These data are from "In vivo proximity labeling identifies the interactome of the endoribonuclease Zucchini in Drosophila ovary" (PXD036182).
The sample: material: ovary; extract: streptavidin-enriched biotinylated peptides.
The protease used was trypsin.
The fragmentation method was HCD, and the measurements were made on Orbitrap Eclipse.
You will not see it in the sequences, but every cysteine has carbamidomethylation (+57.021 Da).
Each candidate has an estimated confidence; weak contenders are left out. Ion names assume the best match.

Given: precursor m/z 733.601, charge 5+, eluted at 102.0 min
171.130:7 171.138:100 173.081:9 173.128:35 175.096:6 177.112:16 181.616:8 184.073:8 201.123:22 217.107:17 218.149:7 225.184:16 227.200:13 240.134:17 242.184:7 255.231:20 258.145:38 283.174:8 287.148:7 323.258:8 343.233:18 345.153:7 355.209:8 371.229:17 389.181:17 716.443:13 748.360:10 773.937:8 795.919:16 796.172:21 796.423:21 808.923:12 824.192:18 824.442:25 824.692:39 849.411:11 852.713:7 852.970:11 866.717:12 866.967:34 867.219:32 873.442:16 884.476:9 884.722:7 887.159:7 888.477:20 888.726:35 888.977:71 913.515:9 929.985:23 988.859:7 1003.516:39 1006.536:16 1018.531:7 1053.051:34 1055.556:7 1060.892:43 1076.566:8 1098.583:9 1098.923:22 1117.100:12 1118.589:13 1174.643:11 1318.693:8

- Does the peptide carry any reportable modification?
  No, there is none to report.

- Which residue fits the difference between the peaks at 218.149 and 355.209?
  The residue matching the gap of 137.060 is histidine (H), residue mass 137.059.

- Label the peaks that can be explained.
  218.149,y2 +AK
355.209,y3 +H
748.360,y6 +YTE
849.411,y7 +T
808.923,y14²⁺
873.442,y15²⁺ +E
929.985,y16²⁺ +L
1003.516,y17²⁺ +F
1053.051,y18²⁺ +V
1117.100,y19²⁺ +K
1006.536,y26³⁺
1060.892,y27³⁺ +Y
1098.583,y28³⁺ +I
201.123,b2 +IS
258.145,b3 +G
371.229,b4 +L
1318.693,b12
240.134,b3-H2O
173.128,a2
343.233,a4
1098.923,y28³⁺ M+1

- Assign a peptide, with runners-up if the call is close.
  #1 ISGLIYEETRGVLKVFLENVIRDAVTYTEHAK | high